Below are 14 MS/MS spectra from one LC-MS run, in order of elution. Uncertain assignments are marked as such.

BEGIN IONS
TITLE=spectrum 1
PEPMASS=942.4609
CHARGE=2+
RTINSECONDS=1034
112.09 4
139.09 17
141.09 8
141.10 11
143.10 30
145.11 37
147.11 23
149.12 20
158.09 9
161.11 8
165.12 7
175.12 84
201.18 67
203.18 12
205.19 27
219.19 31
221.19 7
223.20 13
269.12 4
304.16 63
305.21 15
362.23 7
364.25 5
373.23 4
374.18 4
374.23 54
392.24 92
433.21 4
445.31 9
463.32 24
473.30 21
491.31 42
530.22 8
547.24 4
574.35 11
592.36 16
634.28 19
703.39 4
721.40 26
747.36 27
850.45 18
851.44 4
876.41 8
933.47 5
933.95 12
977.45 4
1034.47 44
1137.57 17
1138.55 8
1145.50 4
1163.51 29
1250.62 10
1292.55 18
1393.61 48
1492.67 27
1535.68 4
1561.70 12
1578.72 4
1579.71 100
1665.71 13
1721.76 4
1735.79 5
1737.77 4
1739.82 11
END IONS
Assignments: 175.12 [y1 +R] | 304.16 [y2 +E] | 433.21 [y3 +E] | 547.24 [y4 +N] | 634.28 [y5 +S] | 747.36 [y6 +L] | 876.41 [y7 +E] | 977.45 [y8 +T] | 1034.47 [y9 +G] | 1163.51 [y10 +Q[+0.9840]] | 1292.55 [y11 +E] | 1393.61 [y12 +T] | 1492.67 [y13 +V] | 392.24 [b1 +[+304.2054]-S] | 491.31 [b2 +V] | 592.36 [b3 +T] | 721.40 [b4 +E] | 850.45 [b5 +Q[+0.9840]] | 1137.57 [b8 +GTE] | 1250.62 [b9 +L] | 158.09 [y1-NH3] | 530.22 [y4-NH3] | 1145.50 [y10-H2O] | 473.30 [b2-H2O] | 574.35 [b3-H2O] | 703.39 [b4-H2O] | 364.25 [a1] | 463.32 [a2] | 933.95 [precursor-NH3^2+] | 112.09 [immonium R-NH3]
What it could be:
* [+304.2054]-SVTEQ[+0.9840]GTELSNEER, 0.99
PTMs: an iTRAQ 8-plex tag on the N-terminus and deamidation on Q5 | Intensity explained: 54% | Taxon: Acanthochromis polyacanthus

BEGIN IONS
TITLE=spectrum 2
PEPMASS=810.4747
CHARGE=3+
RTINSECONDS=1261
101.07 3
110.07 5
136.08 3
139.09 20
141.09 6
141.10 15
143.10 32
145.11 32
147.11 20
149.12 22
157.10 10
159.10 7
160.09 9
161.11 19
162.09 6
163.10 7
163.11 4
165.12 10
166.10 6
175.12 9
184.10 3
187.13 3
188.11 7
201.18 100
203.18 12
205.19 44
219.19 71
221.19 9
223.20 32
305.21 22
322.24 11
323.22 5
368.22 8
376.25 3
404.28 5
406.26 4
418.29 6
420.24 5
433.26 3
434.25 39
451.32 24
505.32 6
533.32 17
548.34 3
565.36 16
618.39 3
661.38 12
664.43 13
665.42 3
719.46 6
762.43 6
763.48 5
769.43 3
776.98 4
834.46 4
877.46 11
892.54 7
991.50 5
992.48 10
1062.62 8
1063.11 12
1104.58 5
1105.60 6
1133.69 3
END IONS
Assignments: 451.32 [y1 +K[+304.2054]] | 565.36 [y2 +N] | 664.43 [y3 +V] | 892.54 [y5 +EV] | 719.46 [y7^2+ +LK[+304.2054]] | 776.98 [y8^2+ +D] | 434.25 [b1 +[+304.2054]-E] | 533.32 [b2 +V] | 661.38 [b3 +Q] | 762.43 [b4 +T] | 877.46 [b5 +N[+0.9840]] | 992.48 [b6 +D] | 769.43 [b8^2+ +LK[+304.2054]] | 406.26 [a1] | 505.32 [a2] | 101.07 [immonium Q] | 305.21 [tag ion]
What it could be:
* [+304.2054]-EVQTN[+0.9840]DLK[+304.2054]EVVNK[+304.2054], 0.85
* [+304.2054]-EVQTNDLK[+304.2054]EVVNK[+304.2054] at M+1, 0.15
PTMs: an iTRAQ 8-plex tag on the N-terminus, deamidation on N5, an iTRAQ 8-plex tag on K8 and an iTRAQ 8-plex tag on K13 | Intensity explained: 24% | Taxon: Acanthochromis polyacanthus

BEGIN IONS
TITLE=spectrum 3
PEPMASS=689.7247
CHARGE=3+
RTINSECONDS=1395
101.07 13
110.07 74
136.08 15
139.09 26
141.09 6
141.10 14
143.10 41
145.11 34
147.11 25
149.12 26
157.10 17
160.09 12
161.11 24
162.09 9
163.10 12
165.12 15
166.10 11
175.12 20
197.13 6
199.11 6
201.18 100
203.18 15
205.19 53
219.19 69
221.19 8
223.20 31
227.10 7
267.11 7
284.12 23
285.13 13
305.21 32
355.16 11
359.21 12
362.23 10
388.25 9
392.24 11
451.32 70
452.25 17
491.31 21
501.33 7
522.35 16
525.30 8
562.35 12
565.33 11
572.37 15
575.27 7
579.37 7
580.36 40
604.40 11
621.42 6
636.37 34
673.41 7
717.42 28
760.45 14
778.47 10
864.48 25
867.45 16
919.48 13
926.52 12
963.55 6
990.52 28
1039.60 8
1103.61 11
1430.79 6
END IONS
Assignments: 451.32 [y1 +K[+304.2054]] | 580.36 [y2 +E] | 717.42 [y3 +H] | 359.21 [y3^2+] | 864.48 [y4 +F] | 963.55 [y5 +V] | 1430.79 [y10] | 452.25 [b1 +[+304.2054]-M[+15.9949]] | 565.33 [b2 +I] | 636.37 [b3 +A] | 919.48 [b6 +PEG] | 990.52 [b7 +A] | 1103.61 [b8 +L] | 562.35 [y2-H2O] | 501.33 [b2-CH4SO] | 572.37 [b3-CH4SO] | 926.52 [b7-CH4SO] | 1039.60 [b8-CH4SO] | 284.12 [internal-PEG] | 355.16 [internal-APEG] | 110.07 [immonium H] | 305.21 [tag ion]
What it could be:
* [+304.2054]-M[+15.9949]IAPEGALVFHEK[+304.2054] at M+1, 0.99
PTMs: an iTRAQ 8-plex tag on the N-terminus, oxidation on M1 and an iTRAQ 8-plex tag on K13 | Intensity explained: 39% | Taxon: Acanthochromis polyacanthus

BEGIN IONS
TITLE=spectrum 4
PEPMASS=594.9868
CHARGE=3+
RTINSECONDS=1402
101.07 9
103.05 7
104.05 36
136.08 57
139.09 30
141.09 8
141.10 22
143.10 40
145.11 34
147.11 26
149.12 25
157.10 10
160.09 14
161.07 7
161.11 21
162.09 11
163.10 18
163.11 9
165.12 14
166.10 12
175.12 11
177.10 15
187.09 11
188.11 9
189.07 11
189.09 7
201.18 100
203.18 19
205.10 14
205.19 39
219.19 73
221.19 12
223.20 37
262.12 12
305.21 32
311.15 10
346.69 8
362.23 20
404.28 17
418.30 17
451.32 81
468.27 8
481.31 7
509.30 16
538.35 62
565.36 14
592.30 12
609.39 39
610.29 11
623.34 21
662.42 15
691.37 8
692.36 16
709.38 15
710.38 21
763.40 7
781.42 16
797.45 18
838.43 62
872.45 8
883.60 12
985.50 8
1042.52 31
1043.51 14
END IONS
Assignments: 451.32 [y1 +K[+304.2054]] | 538.35 [y2 +S] | 609.39 [y3 +A] | 797.45 [y5 +GM] | 362.23 [b1 +[+304.2054]-G] | 509.30 [b2 +F] | 623.34 [b3 +N] | 710.38 [b4 +S] | 781.42 [b5 +A] | 838.43 [b6 +G] | 985.50 [b7 +F] | 1042.52 [b8 +G] | 692.36 [b4-H2O] | 763.40 [b5-H2O] | 481.31 [a2] | 262.12 [internal-GFG] | 104.05 [immonium M] | 305.21 [tag ion]
What it could be:
* [+304.2054]-GFNSAGFGMASK[+304.2054] at M+1, 0.99
PTMs: an iTRAQ 8-plex tag on the N-terminus and an iTRAQ 8-plex tag on K12 | Intensity explained: 36% | Taxon: Acanthochromis polyacanthus

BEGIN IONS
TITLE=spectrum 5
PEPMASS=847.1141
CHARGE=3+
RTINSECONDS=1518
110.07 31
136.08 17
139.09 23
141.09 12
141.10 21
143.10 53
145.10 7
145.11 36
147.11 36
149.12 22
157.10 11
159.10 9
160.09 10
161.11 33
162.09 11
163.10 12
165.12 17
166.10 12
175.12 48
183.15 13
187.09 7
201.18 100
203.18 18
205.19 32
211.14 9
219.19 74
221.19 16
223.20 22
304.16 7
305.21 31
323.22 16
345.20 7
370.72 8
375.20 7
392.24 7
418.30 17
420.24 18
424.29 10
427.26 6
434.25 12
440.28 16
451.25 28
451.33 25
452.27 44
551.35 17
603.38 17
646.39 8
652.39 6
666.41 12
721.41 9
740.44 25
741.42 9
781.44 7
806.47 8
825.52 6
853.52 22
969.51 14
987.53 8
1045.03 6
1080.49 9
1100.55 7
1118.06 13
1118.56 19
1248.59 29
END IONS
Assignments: 175.12 [y1 +R] | 721.41 [y6] | 451.25 [y8-H2O^2+] | 136.08 [immonium Y] | 305.21 [tag ion]
What it could be:
* [+304.2054]-GLSNYAVQSFTFTPAVTFQR at M+1, 0.45
* [+304.2054]-LPHQLQRAM[+15.9949]AAEAEAAREAR, 0.10
* another sequence or form, 0.45

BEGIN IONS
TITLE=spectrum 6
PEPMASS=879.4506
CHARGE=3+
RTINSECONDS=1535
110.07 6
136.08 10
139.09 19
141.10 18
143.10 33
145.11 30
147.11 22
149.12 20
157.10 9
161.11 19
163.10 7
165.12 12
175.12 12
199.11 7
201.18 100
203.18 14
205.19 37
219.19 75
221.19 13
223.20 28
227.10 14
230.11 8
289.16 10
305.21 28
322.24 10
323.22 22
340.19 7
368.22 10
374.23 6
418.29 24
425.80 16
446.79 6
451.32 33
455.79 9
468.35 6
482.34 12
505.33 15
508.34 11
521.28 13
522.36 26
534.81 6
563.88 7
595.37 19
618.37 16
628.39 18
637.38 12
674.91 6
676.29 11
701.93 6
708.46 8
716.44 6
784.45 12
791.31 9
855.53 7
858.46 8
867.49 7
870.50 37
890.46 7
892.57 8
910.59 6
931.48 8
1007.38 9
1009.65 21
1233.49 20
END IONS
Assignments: 175.12 [y1 +R] | 289.16 [y2 +N] | 676.29 [y5 +EEE] | 791.31 [y6 +D] | 1007.38 [y8 +TD] | 1233.49 [y10 +PE] | 418.29 [b1 +[+304.2054]-I] | 425.80 [b2^2+ +K[+304.2054]] | 482.34 [b3^2+ +I] | 563.88 [b4^2+ +Y] | 628.39 [b5^2+ +E] | 701.93 [b6^2+ +F] | 136.08 [immonium Y] | 305.21 [tag ion]
What it could be:
* [+304.2054]-IK[+304.2054]IYEFPETDDEEENR at M+1, 0.99
PTMs: an iTRAQ 8-plex tag on the N-terminus and an iTRAQ 8-plex tag on K2 | Intensity explained: 18%

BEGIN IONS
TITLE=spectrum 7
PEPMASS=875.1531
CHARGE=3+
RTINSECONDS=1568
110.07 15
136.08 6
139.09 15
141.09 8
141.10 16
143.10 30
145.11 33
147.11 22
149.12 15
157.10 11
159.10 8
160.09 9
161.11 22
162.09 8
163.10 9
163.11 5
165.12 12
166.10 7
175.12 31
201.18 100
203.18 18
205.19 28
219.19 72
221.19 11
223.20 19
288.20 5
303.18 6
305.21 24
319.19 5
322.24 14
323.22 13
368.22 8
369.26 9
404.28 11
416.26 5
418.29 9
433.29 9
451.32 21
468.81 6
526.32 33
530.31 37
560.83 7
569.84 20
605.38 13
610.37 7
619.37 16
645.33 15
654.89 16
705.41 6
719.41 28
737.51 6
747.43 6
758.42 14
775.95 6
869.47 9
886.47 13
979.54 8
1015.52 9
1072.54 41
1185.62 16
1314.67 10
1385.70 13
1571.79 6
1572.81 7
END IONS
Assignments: 175.12 [y1 +R] | 303.18 [y2 +Q] | 416.26 [y3 +L] | 530.31 [y4 +N] | 645.33 [y5 +D] | 758.42 [y6 +I] | 886.47 [y7 +Q] | 1015.52 [y8 +E] | 1072.54 [y9 +G] | 1185.62 [y10 +L] | 1314.67 [y11 +E] | 1385.70 [y12 +A] | 1571.79 [y14 +SV] | 737.51 [b1 +[+304.2054]-K[+304.2054]] | 369.26 [b1^2+] | 433.29 [b2^2+ +Q] | 468.81 [b3^2+ +A] | 526.32 [b4^2+ +D] | 569.84 [b5^2+ +S] | 619.37 [b6^2+ +V] | 654.89 [b7^2+ +A] | 719.41 [b8^2+ +E] | 775.95 [b9^2+ +L] | 560.83 [b5-H2O^2+] | 610.37 [b6-H2O^2+] | 305.21 [tag ion] | 1572.81 [y14 iso1]
What it could be:
* [+304.2054]-K[+304.2054]QADSVAELGEQIDNLQR at M+1, 0.99
PTMs: an iTRAQ 8-plex tag on the N-terminus and an iTRAQ 8-plex tag on K1 | Intensity explained: 40% | Taxon: Acanthochromis polyacanthus

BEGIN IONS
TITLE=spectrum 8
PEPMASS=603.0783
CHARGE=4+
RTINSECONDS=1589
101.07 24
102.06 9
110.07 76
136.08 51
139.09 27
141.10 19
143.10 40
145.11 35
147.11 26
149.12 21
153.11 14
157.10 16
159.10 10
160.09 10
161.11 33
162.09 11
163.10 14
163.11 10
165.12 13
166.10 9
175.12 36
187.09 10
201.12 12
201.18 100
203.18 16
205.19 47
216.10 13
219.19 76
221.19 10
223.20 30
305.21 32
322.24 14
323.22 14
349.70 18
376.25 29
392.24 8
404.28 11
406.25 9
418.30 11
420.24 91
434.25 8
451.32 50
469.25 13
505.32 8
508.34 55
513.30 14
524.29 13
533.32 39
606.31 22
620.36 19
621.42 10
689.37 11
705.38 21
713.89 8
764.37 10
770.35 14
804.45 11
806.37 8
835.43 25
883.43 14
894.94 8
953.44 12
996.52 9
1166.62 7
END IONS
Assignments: 451.32 [y1 +K[+304.2054]] | 508.34 [y2 +G] | 621.42 [y3 +L] | 713.89 [y9^2+] | 420.24 [b1 +[+304.2054]-D] | 533.32 [b2 +L] | 620.36 [b3 +S] | 835.43 [b5 +SQ] | 705.38 [y9-NH3^2+] | 689.37 [b4-H2O] | 392.24 [a1] | 505.32 [a2] | 101.07 [immonium Q] | 102.06 [immonium E] | 136.08 [immonium Y] | 305.21 [tag ion]
What it could be:
* [+304.2054]-DLSSQFYLREEDLGK[+304.2054] at M+1, 0.99
PTMs: an iTRAQ 8-plex tag on the N-terminus and an iTRAQ 8-plex tag on K15 | Intensity explained: 32%

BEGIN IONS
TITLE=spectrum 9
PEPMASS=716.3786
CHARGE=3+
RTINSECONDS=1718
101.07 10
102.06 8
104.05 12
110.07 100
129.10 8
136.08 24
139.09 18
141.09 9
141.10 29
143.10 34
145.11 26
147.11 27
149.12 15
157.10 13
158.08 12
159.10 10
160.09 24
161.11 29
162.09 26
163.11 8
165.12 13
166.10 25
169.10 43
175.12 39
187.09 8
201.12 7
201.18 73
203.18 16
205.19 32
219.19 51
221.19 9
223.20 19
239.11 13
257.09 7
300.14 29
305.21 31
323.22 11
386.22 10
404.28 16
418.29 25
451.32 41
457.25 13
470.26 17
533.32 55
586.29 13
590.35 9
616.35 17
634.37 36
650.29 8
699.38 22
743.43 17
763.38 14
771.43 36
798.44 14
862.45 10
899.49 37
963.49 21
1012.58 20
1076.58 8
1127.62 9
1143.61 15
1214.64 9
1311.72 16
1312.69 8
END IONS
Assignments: 175.12 [y1 +R] | 650.29 [y6] | 763.38 [y7 +L] | 862.45 [y8 +V] | 963.49 [y9 +T] | 1076.58 [y10 +I] | 418.29 [b1 +[+304.2054]-L] | 533.32 [b2 +D] | 634.37 [b3 +T] | 771.43 [b4 +H] | 386.22 [b4^2+] | 470.26 [b6^2+ +PA] | 457.25 [y5-CH4SO] | 586.29 [y6-CH4SO] | 699.38 [y7-CH4SO] | 798.44 [y8-CH4SO] | 899.49 [y9-CH4SO] | 1012.58 [y10-CH4SO] | 743.43 [a4] | 300.14 [internal-PAM] | 102.06 [immonium E] | 104.05 [immonium M] | 110.07 [immonium H] | 305.21 [tag ion]
What it could be:
* [+304.2054]-LDTHPAMITVLEM[+15.9949]GAAR at M+1, 0.99
PTMs: an iTRAQ 8-plex tag on the N-terminus and oxidation on M13 | Intensity explained: 43% | Taxon: Acanthochromis polyacanthus

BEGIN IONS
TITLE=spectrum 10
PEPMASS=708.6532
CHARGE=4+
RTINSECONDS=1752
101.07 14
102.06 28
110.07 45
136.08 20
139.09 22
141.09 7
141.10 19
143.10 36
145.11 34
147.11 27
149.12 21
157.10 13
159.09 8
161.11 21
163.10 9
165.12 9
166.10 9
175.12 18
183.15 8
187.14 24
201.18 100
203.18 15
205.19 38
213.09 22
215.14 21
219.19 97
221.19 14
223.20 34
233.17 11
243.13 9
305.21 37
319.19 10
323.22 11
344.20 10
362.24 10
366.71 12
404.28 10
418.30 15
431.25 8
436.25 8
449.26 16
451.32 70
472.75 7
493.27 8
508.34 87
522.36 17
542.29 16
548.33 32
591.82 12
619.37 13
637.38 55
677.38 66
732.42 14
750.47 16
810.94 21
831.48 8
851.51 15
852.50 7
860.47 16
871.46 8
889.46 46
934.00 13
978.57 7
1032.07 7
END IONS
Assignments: 451.32 [y1 +K[+304.2054]] | 508.34 [y2 +G] | 637.38 [y3 +E] | 319.19 [y3^2+] | 750.47 [y4 +L] | 851.51 [y5 +T] | 362.24 [b1 +[+304.2054]-G] | 449.26 [b2 +S] | 548.33 [b3 +V] | 677.38 [b4 +E] | 889.46 [b6 +PD] | 810.94 [b10^2+] | 860.47 [b11^2+ +V] | 934.00 [b12^2+ +F] | 619.37 [y3-H2O] | 431.25 [b2-H2O] | 1032.07 [b14-H2O^2+] | 732.42 [internal-DPSK[+304.2054]] | 831.48 [internal-PSK[+304.2054]DV] | 102.06 [immonium E] | 305.21 [tag ion]
What it could be:
* [+304.2054]-GSVEPDPSK[+304.2054]DVFITLEGK[+304.2054] at M+1, 0.99
PTMs: an iTRAQ 8-plex tag on the N-terminus, an iTRAQ 8-plex tag on K9 and an iTRAQ 8-plex tag on K18 | Intensity explained: 40%

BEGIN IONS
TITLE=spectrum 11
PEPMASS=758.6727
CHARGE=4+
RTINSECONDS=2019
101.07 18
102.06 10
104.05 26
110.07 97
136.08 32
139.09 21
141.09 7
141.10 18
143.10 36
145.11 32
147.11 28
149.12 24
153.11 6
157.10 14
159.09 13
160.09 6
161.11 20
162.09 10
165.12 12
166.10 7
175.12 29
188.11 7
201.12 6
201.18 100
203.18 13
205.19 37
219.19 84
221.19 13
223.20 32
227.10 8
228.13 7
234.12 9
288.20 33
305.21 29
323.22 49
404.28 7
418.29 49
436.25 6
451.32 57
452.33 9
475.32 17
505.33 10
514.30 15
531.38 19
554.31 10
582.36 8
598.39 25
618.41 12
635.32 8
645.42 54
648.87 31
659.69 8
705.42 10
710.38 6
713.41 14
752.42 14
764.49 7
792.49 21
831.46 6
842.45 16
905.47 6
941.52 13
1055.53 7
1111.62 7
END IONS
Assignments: 451.32 [y1 +K[+304.2054]] | 598.39 [y2 +F] | 713.41 [y3 +D] | 842.45 [y4 +E] | 941.52 [y5 +V] | 1111.62 [y7 +GL] | 436.25 [b1 +[+304.2054]-M] | 648.87 [b6^2+] | 705.42 [b7^2+ +L] | 554.31 [b9^3+ +HN] | 659.69 [b12^3+ +MQG] | 582.36 [b5-H2O^2+] | 101.07 [immonium Q] | 102.06 [immonium E] | 104.05 [immonium M] | 110.07 [immonium H] | 305.21 [tag ion]
What it could be:
* [+304.2054]-MK[+304.2054]LEADLHNMQGLVEDFK[+304.2054] at M+1, 0.80
* [+304.2054]-MK[+304.2054]LEADLHN[+0.9840]MQGLVEDFK[+304.2054], 0.15

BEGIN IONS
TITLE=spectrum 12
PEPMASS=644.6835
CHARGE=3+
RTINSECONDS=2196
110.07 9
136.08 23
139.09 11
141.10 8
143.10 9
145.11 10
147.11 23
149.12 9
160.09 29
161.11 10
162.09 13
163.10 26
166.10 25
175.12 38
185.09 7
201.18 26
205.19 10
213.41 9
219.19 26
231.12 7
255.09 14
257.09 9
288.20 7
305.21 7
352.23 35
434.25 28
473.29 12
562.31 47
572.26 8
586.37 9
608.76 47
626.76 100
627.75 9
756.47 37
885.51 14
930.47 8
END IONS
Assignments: 175.12 [y1 +R] | 288.20 [y2 +L] | 473.29 [y4 +NA] | 586.37 [y5 +L] | 756.47 [y7 +GL] | 885.51 [y8 +E] | 434.25 [b1 +[+304.2054]-E] | 562.31 [b2 +Q] | 305.21 [tag ion]
What it could be:
* [+304.2054]-EQPSN[+0.9840]SVEGLLNALR, 0.70
* [+304.2054]-EQPSNSVEGLLNALR at M+1, 0.15

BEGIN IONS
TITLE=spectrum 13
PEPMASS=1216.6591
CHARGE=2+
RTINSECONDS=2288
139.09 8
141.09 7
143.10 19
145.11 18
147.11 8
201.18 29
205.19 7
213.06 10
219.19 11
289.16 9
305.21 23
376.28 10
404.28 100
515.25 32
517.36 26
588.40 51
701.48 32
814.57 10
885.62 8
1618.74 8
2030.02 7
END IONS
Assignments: 404.28 [b1 +[+304.2054]-V] | 517.36 [b2 +L] | 588.40 [b3 +A] | 701.48 [b4 +L] | 376.28 [a1] | 305.21 [tag ion]
What it could be:
* [+304.2054]-VLALSELSM[+15.9949]HSENLLLEGR at M+1, 0.55
* [+304.2054]-VLALSELSM[+15.9949]HSEN[+0.9840]LLLEGR, 0.05
* another sequence or form, 0.40

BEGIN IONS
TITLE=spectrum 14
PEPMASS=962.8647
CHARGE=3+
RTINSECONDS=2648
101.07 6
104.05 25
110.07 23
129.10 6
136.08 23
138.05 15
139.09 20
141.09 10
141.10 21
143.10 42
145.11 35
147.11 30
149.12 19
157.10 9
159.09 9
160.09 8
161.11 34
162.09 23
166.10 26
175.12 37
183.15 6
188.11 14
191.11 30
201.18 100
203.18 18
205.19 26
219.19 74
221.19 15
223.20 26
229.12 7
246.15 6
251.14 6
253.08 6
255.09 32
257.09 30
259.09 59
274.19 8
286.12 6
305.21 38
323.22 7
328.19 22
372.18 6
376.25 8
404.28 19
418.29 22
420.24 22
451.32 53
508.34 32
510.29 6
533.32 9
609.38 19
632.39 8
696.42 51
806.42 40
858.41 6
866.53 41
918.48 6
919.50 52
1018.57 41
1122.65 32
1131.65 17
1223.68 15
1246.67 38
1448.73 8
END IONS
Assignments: 451.32 [y1 +K[+304.2054]] | 508.34 [y2 +G] | 609.38 [y3 +T] | 696.42 [y4 +S] | 866.53 [y6 +GI] | 1122.65 [y9 +GAQ] | 1223.68 [y10 +T] | 420.24 [b1 +[+304.2054]-D] | 533.32 [b2 +L] | 806.42 [b5 +SAD] | 919.50 [b6 +I] | 1018.57 [b7 +V] | 1131.65 [b8 +L] | 1246.67 [b9 +D] | 328.19 [internal-DIV] | 101.07 [immonium Q] | 104.05 [immonium M] | 305.21 [tag ion]
What it could be:
* [+304.2054]-DLSADIVLDMATLTGAQGISTGK[+304.2054] at M+1, 0.99
PTMs: an iTRAQ 8-plex tag on the N-terminus and an iTRAQ 8-plex tag on K23 | Intensity explained: 37% | Taxon: Acanthochromis polyacanthus

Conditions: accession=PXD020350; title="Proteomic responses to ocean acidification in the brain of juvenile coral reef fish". Sample source (organism): Acanthochromis polyacanthus. The study examines how elevated CO2 (short-term, long-term developmental and inter-generational exposure) affects the brain proteome of 5-week-old juvenile spiny damselfish whose parents were either behaviourally sensitive or tolerant to elevated CO2. Pools of three brains per treatment and parental phenotype were labelled with iTRAQ 8-plex, giving two experiments (two family lines) each mixing four CO2 treatments for two parental phenotypes. The digest was prepared with trypsin. The data come from Q Exactive HF.